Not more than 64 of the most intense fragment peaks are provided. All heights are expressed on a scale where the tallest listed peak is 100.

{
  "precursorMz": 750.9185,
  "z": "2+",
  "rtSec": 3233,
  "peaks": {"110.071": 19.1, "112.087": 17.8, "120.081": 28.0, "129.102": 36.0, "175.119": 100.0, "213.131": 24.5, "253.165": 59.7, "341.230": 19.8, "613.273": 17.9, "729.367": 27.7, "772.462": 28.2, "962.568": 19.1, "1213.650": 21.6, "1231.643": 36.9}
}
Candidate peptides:
1) LRAQMEGLLGSGLR (90%)
Mods: none
Precursor mass error: -1.2 ppm
Precursor neutral mass: 1499.822 Da
Assigned peaks:
- y1, 175.119
- b2-NH3, 253.165
- y12, 1231.643
- y8, 772.462
- b6, 729.367
- b12, 1213.650
- b3, 341.230
- Imm-R-NH3, 112.087

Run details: The sample is from Microbacterium sp. Experimental condition: strain: HG3. Enzyme: trypsin. Analysis was carried out on Q Exactive HF.